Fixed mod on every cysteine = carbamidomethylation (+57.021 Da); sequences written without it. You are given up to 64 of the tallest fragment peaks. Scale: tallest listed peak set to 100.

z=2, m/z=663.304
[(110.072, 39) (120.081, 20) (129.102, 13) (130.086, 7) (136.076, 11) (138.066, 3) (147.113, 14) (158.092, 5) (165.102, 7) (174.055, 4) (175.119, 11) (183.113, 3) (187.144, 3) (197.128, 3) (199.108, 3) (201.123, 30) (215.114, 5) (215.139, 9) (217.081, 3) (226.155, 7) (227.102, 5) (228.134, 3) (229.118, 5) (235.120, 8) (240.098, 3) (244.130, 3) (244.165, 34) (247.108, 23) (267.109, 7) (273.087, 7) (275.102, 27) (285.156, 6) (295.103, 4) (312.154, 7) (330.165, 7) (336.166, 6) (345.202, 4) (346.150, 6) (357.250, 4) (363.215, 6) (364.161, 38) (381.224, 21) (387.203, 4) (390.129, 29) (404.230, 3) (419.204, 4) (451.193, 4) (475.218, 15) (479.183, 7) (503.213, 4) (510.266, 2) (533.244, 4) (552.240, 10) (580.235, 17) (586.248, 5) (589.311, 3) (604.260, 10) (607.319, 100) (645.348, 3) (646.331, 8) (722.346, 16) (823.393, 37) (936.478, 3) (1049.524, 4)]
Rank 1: (-17.03)-QYDITDPEHPK (secure)
PTMs: cyclisation to pyroglutamate on the N-terminus | Elemental formula: C59H84N14O21 | Calculated mass: 1324.5935 Da | Share of listed intensity explained: 77% | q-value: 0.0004 | Species: Spodoptera frugiperda | Residues whose order the peaks leave open: Q1-Y2
Peak assignments:
[(110.072, 39)(imm H) (120.081, 20)(n/a) (129.102, 13)(y1-H2O) (130.086, 7)(y1-NH3) (136.076, 11)(imm Y) (138.066, 3)(n/a) (147.113, 14)(y1) (158.092, 5)(n/a) (165.102, 7)(n/a) (174.055, 4)(n/a) (175.119, 11)(n/a) (183.113, 3)(n/a) (187.144, 3)(int IT-CO) (197.128, 3)(int IT-H2O) (199.108, 3)(int PE-CO) (201.123, 30)(int DI-CO) (215.114, 5)(n/a) (215.139, 9)(int IT) (217.081, 3)(int TD) (226.155, 7)(y2-H2O) (227.102, 5)(int PE) (228.134, 3)(n/a) (229.118, 5)(int DI) (235.120, 8)(int HP) (240.098, 3)(n/a) (244.130, 3)(n/a) (244.165, 34)(y2) (247.108, 23)(a2) (267.109, 7)(int EH) (273.087, 7)(n/a) (275.102, 27)(b2) (285.156, 6)(n/a) (295.103, 4)(n/a) (312.154, 7)(int DIT-H2O) (330.165, 7)(int DIT) (336.166, 6)(n/a) (345.202, 4)(n/a) (346.150, 6)(int PEH-H2O) (357.250, 4)(n/a) (363.215, 6)(y3-H2O) (364.161, 38)(int PEH) (381.224, 21)(y3) (387.203, 4)(n/a) (390.129, 29)(b3) (404.230, 3)(n/a) (419.204, 4)(n/a) (451.193, 4)(n/a) (475.218, 15)(a4) (479.183, 7)(n/a) (503.213, 4)(b4) (510.266, 2)(y4) (533.244, 4)(n/a) (552.240, 10)(n/a) (580.235, 17)(n/a) (586.248, 5)(b5-H2O) (589.311, 3)(y5-H2O) (604.260, 10)(b5) (607.319, 100)(y5) (645.348, 3)(n/a) (646.331, 8)(n/a) (722.346, 16)(y6) (823.393, 37)(y7) (936.478, 3)(y8) (1049.524, 4)(n/a)]

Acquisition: Organisms in this study: Spodoptera frugiperda and Trichoplusia ni. Sample conditions: strain: Sf21; material: cells; extract: tryptic peptides, high pH reversed-phase prefractionated; method: MaxQuant Andromeda peak list, HCD FTMS. Protease: trypsin. These are deconvoluted peaks, so an ion of higher charge, the precursor included, can appear at its 1+ m/z.